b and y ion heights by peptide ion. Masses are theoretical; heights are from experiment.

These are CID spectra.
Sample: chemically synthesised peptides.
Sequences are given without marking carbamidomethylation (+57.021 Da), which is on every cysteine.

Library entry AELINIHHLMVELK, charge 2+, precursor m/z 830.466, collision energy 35
260.197/9 (y2)
314.171/20 (b3)
389.239/8 (y3)
396.224/2 (b7^2)
427.255/9 (b4)
435.249/4 (y7^2)
488.308/19 (y4)
503.779/10 (y8^2)
521.296/15 (b9^2)
541.298/16 (b5)
560.321/4 (y9^2)
586.816/25 (b10^2)
617.342/15 (y10^2)
619.348/19 (y5)
636.350/30 (b11^2)
654.382/20 (b6)
673.884/24 (y11^2)
700.871/86 (b12^2)
730.426/94 (y12^2)
732.432/46 (y6)
757.413/58 (b13^2)
791.441/43 (b7)
869.491/41 (y7)
928.500/33 (b8)
1006.550/100 (y8)
1041.584/25 (b9)
1119.634/22 (y9)
1172.625/40 (b10)
1233.677/38 (y10)
1271.693/41 (b11)
1513.820/12 (b13)

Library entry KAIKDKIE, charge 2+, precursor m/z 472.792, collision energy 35
148.060/10 (y1)
200.139/7 (b2)
221.163/1 (b4^2)
252.637/1 (y4^2)
261.145/15 (y2)
313.223/12 (b3)
316.684/3 (y5^2)
342.724/14 (b6^2)
373.226/11 (y6^2)
389.239/18 (y3)
399.266/100 (b7^2)
408.745/40 (y7^2)
441.318/37 (b4)
504.266/16 (y4)
556.345/17 (b5)
632.361/29 (y5)
684.440/26 (b6)
745.445/39 (y6)
797.524/22 (b7)
816.483/68 (y7)

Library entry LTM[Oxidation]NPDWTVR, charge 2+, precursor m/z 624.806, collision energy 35
175.119/1 (y1)
215.139/3 (b2)
274.187/6 (y2)
338.674/1 (y5^2)
362.174/4 (b3)
375.235/25 (y3)
387.201/2 (y6^2)
444.222/1 (y7^2)
476.217/22 (b4)
517.740/78 (y8^2)
561.314/24 (y4)
568.264/35 (y9^2)
573.270/7 (b5)
676.341/8 (y5)
688.297/9 (b6)
773.394/100 (y6)
874.376/6 (b7)
887.437/57 (y7)
975.424/2 (b8)
1034.472/18 (y8)
1074.492/4 (b9)
1135.520/1 (y9)

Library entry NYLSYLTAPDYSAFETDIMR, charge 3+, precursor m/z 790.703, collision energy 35
267.639/1 (y4^2)
278.114/3 (b2)
306.159/5 (y2)
318.163/1 (y5^2)
391.198/7 (b3)
419.243/10 (y3)
456.218/14 (y7^2)
478.230/4 (b4)
491.737/6 (y8^2)
534.270/26 (y4)
535.253/8 (y9^2)
616.784/9 (y10^2)
635.318/59 (y5)
641.293/11 (b5)
674.298/21 (y11^2)
722.824/100 (y12^2)
754.377/24 (b6)
758.343/25 (y13^2)
764.361/85 (y6)
808.867/7 (y14^2)
855.425/13 (b7)
865.409/11 (y15^2)
911.429/75 (y7)
926.462/18 (b8)
946.940/8 (y16^2)
982.466/23 (y8)
990.456/8 (y17^2)
1046.998/13 (y18^2)
1069.498/9 (y9)
1128.530/4 (y19^2)
1138.542/3 (b10)
1232.562/3 (y10)
1301.605/7 (b11)
1347.589/1 (y11)
1388.637/5 (b12)
1444.641/3 (y12)
1459.674/8 (b13)
1606.742/1 (b14)

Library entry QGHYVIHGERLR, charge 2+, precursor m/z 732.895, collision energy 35
288.203/34 (y2)
323.146/15 (b3)
384.217/17 (y6^2)
418.214/1 (b7^2)
444.304/100 (y3)
486.210/21 (b4)
490.293/11 (y8^2)
571.825/29 (y9^2)
573.347/15 (y4)
585.278/50 (b5)
589.297/9 (b10^2)
630.368/53 (y5)
645.839/50 (b11^2)
668.865/37 (y11^2)
698.362/50 (b6)
767.427/75 (y6)
835.421/28 (b7)
880.511/51 (y7)
892.442/9 (b8)
979.580/31 (y8)
1021.485/49 (b9)
1142.643/18 (y9)
1177.586/20 (b10)
1279.702/1 (y10)
1290.670/68 (b11)
1336.723/1 (y11)

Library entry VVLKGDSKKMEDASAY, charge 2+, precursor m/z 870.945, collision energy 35
253.118/1 (y2)
312.228/3 (b3)
340.150/1 (y3)
411.187/3 (y4)
414.253/4 (b8^2)
440.323/3 (b4)
478.300/1 (b9^2)
497.345/3 (b5)
521.747/1 (y9^2)
526.214/2 (y5)
543.821/2 (b10^2)
565.263/1 (y10^2)
608.342/5 (b11^2)
612.372/20 (b6)
622.777/1 (y11^2)
651.288/2 (y12^2)
655.257/2 (y6)
665.855/21 (b12^2)
699.404/5 (b7)
701.374/46 (b13^2)
715.335/20 (y13^2)
744.890/60 (b14^2)
771.877/61 (y14^2)
780.409/100 (b15^2)
786.297/4 (y7)
821.411/5 (y15^2)
827.499/16 (b8)
914.392/16 (y8)
955.594/13 (b9)
1042.487/6 (y9)
1086.634/9 (b10)
1129.519/28 (y10)
1215.677/16 (b11)
1244.546/6 (y11)
1301.568/47 (y12)
1330.703/15 (b12)
1401.741/4 (b13)
1429.663/9 (y13)
1488.773/1 (b14)
1542.747/4 (y14)
1559.810/1 (b15)
1641.815/1 (y15)

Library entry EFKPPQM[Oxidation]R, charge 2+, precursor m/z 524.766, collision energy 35
175.119/2 (y1)
274.136/1 (y4^2)
277.118/2 (b2)
300.163/1 (b5^2)
322.663/7 (y5^2)
364.192/1 (b6^2)
386.710/23 (y6^2)
405.213/5 (b3)
450.213/1 (y3)
460.245/30 (y7^2)
502.266/8 (b4)
547.266/5 (y4)
599.319/1 (b5)
644.318/100 (y5)
727.377/1 (b6)
772.413/3 (y6)
874.413/2 (b7)
919.482/1 (y7)

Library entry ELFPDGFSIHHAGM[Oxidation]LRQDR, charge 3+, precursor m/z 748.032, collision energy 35
243.134/2 (b2)
290.146/1 (y2)
344.198/3 (y5^2)
390.202/4 (b3)
418.204/1 (y3)
446.227/2 (y7^2)
481.745/3 (y8^2)
487.255/1 (b4)
550.275/3 (y9^2)
572.277/2 (b10^2)
574.306/2 (y4)
602.282/3 (b5)
618.804/22 (y10^2)
659.304/4 (b6)
675.346/5 (y11^2)
676.325/3 (b12^2)
687.390/4 (y5)
704.836/7 (b13^2)
718.862/13 (y12^2)
778.354/1 (b14^2)
792.397/3 (y13^2)
806.372/1 (b7)
820.907/20 (y14^2)
834.425/2 (y6)
834.896/2 (b15^2)
893.404/1 (b8)
926.947/100 (y16^2)
976.975/1 (b17^2)
1000.481/14 (y17^2)
1006.488/2 (b9)
1057.023/2 (y18^2)
1143.547/1 (b10)
1236.601/1 (y10)
1280.606/1 (b11)
1349.686/2 (y11)
1351.643/1 (b12)
1408.664/1 (b13)

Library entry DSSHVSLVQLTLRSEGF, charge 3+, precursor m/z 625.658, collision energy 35
203.066/1 (b2)
214.082/1 (b4^2)
223.108/8 (y2)
290.098/1 (b3)
298.145/1 (y5^2)
307.132/1 (b6^2)
352.150/2 (y3)
405.211/4 (y7^2)
413.209/7 (b8^2)
427.157/2 (b4)
439.182/10 (y4)
461.753/7 (y8^2)
477.238/16 (b9^2)
525.783/11 (y9^2)
526.226/7 (b5)
533.780/42 (b10^2)
575.317/14 (y10^2)
584.304/21 (b11^2)
595.283/20 (y5)
613.258/3 (b6)
631.859/3 (y11^2)
640.846/5 (b12^2)
675.375/3 (y12^2)
708.367/25 (y6)
718.896/44 (b13^2)
726.342/6 (b7)
762.412/15 (b14^2)
793.438/2 (y14^2)
809.415/20 (y7)
825.410/11 (b8)
826.934/100 (b15^2)
855.444/62 (b16^2)
880.471/1 (y16^2)
922.499/9 (y8)
953.469/8 (b9)
1050.558/2 (y9)
1066.553/5 (b10)
1149.626/1 (y10)
1167.600/1 (b11)
1280.684/1 (b12)
1436.786/1 (b13)

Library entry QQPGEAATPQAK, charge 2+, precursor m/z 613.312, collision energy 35
218.150/1 (y2)
257.124/9 (b2)
343.695/1 (y7^2)
346.208/1 (y3)
354.177/1 (b3)
408.217/1 (y8^2)
411.199/1 (b4)
436.727/1 (y9^2)
443.261/22 (y4)
485.254/100 (y10^2)
540.241/1 (b5)
544.309/14 (y5)
549.283/1 (y11^2)
615.346/1 (y6)
682.315/1 (b7)
686.383/20 (y7)
783.363/2 (b8)
815.426/2 (y8)
872.447/2 (y9)
880.416/1 (b9)
969.500/47 (y10)
1008.474/1 (b10)
1079.512/1 (b11)
1097.559/1 (y11)

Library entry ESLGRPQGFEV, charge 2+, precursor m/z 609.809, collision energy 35
217.082/2 (b2)
247.129/11 (y2)
272.148/1 (b5^2)
330.166/1 (b3)
387.187/2 (b4)
394.197/6 (y3)
413.214/2 (b8^2)
451.219/10 (y4)
486.749/10 (b9^2)
501.772/22 (y9^2)
543.289/37 (b5)
545.288/5 (y10^2)
551.270/100 (b10^2)
579.277/6 (y5)
640.341/1 (b6)
676.330/40 (y6)
768.400/11 (b7)
825.421/57 (b8)
832.431/6 (y7)
889.453/20 (y8)
972.490/34 (b9)
1002.537/5 (y9)
1089.569/1 (y10)
1101.532/2 (b10)

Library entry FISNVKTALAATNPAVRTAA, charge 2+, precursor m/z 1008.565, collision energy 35
348.192/1 (b3)
418.241/14 (y4)
462.235/5 (b4)
486.267/2 (y10^2)
517.309/7 (y5)
523.306/1 (b10^2)
561.303/25 (b5)
578.328/1 (y12^2)
588.346/3 (y6)
609.348/1 (b12^2)
664.370/1 (y14^2)
666.370/1 (b13^2)
685.399/63 (y7)
689.398/7 (b6)
728.418/16 (y15^2)
750.414/2 (b15^2)
777.952/5 (y16^2)
790.446/16 (b7)
799.442/40 (y8)
834.973/7 (y17^2)
861.483/23 (b8)
877.999/39 (b17^2)
878.489/39 (y18^2)
900.490/55 (y9)
928.523/15 (b18^2)
964.042/49 (b19^2)
971.527/81 (y10)
974.567/28 (b9)
1042.564/100 (y11)
1045.604/22 (b10)
1116.641/17 (b11)
1155.648/67 (y12)
1217.689/11 (b12)
1226.685/58 (y13)
1327.733/89 (y14)
1331.732/19 (b13)
1428.785/1 (b14)
1455.828/43 (y15)
1499.822/3 (b15)
1554.896/5 (y16)
1598.890/8 (b16)
1668.939/1 (y17)
1754.991/1 (b17)
1755.971/2 (y18)

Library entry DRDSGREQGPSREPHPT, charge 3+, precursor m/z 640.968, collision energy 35
194.085/1 (b3^2)
217.118/30 (y2)
226.119/4 (y4^2)
266.112/2 (b5^2)
272.135/13 (b2)
344.162/16 (b6^2)
354.177/3 (y3)
387.162/29 (b3)
408.683/11 (b7^2)
412.206/3 (y7^2)
451.230/25 (y4)
472.713/13 (b8^2)
474.194/8 (b4)
501.223/11 (b9^2)
531.216/9 (b5)
549.750/15 (b10^2)
553.273/39 (y10^2)
580.273/15 (y5)
593.266/25 (b11^2)
617.794/29 (y11^2)
671.316/28 (b12^2)
687.317/3 (b6)
695.845/6 (y12^2)
724.355/11 (y13^2)
735.838/21 (b13^2)
736.374/20 (y6)
767.871/100 (y14^2)
784.364/6 (b14^2)
816.359/24 (b7)
825.385/54 (y15^2)
852.893/40 (b15^2)
901.420/3 (b16^2)
903.435/3 (y16^2)
920.458/9 (y8)
944.418/1 (b8)
977.480/7 (y9)
1001.440/4 (b9)
1098.492/1 (b10)
1105.538/6 (y10)
1185.524/2 (b11)
1234.581/1 (y11)

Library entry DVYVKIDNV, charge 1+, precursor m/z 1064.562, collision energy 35
347.156/1 (y3)
378.166/38 (b3)
460.240/2 (y4)
477.234/40 (b4)
588.335/50 (y5)
605.329/13 (b5)
687.404/26 (y6)
718.413/100 (b6)
833.440/94 (b7)
850.467/26 (y7)
947.483/39 (b8)
949.535/19 (y8)